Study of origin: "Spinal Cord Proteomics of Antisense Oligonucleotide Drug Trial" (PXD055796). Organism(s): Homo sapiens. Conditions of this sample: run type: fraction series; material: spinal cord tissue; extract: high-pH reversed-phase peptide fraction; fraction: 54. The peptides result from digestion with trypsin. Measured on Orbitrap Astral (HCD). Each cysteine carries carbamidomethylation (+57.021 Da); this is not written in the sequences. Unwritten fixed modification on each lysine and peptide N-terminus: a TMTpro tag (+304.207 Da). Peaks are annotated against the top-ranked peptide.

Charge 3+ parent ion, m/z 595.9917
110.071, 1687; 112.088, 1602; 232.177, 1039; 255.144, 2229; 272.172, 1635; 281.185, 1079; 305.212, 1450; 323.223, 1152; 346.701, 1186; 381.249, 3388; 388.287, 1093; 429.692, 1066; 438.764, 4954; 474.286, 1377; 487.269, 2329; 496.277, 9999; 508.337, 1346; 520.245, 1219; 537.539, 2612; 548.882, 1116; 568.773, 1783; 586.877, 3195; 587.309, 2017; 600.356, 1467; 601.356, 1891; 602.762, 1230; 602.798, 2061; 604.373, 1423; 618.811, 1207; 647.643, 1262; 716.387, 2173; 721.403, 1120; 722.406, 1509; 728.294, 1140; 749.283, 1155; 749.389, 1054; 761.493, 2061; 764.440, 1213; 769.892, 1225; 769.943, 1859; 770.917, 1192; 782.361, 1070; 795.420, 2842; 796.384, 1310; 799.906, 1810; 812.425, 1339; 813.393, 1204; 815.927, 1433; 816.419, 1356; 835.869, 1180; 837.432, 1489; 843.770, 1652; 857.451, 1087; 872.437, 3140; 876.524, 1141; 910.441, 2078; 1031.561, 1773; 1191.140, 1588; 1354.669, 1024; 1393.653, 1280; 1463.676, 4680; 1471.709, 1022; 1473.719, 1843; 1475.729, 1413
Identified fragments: 112.088 imm R-NH3, 255.144 y2-NH3, 272.172 y2, 305.212 tag ion, 381.249 y4++, 438.764 y5++, 487.269 y6-H2O++, 496.277 y6++, 618.811 y8-NH3++, 749.389 b8-NH3++, 761.493 y4, 795.420 b4, 876.524 y5, 910.441 b5
Candidate peptides:
1. EVFDN(deam)DGKPR	outside chance, 30%
Measured neutral mass: 1784.953 Da